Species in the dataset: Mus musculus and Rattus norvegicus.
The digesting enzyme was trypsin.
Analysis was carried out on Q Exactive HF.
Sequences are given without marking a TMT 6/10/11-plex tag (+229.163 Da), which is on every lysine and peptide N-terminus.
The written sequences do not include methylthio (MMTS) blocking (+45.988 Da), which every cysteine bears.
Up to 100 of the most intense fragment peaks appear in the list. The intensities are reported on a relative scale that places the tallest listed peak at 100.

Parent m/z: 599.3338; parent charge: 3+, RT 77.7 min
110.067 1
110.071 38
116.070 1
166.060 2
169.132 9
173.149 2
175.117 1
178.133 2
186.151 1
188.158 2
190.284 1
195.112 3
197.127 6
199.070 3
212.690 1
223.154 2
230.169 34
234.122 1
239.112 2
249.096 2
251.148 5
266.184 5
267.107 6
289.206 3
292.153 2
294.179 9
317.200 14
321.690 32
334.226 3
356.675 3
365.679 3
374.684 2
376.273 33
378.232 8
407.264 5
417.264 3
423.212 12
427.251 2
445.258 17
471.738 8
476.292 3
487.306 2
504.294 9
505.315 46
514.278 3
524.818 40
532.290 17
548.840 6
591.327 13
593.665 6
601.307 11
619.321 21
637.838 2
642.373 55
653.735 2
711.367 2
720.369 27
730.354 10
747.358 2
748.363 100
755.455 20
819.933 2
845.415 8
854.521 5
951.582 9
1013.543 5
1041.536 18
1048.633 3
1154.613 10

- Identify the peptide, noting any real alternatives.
  SQSSEPPVIHEK
P(correct): 0.99

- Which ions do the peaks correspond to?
  110.071: imm(H), 169.132: PV-CO internal, 195.112: PP internal, 197.127: PV internal, 223.154: IH-CO internal, 230.169: cleaved tag, 239.112: HE-CO internal, 249.096: HE-H2O internal, 251.148: IH internal, 267.107: HE internal, 289.206: a_1, 294.179: PPV internal, 317.200: b_1, 321.690: y_3(2+), 376.273: y_1, 378.232: y_4(2+), 407.264: PPVI internal, 417.264: a_2, 427.251: b_2-H2O, 445.258: b_2, 476.292: y_6(2+), 487.306: y_2-H2O, 504.294: a_3, 505.315: y_2, 514.278: b_3-H2O, 524.818: y_7(2+), 532.290: b_3, 591.327: a_4, 601.307: b_4-H2O, 619.321: b_4, 642.373: y_3, 720.369: a_5, 730.354: b_5-H2O, 748.363: b_5, 755.455: y_4, 845.415: b_6, 854.521: y_5, 951.582: y_6, 1013.543: a_8, 1041.536: b_8, 1048.633: y_7, 1154.613: b_9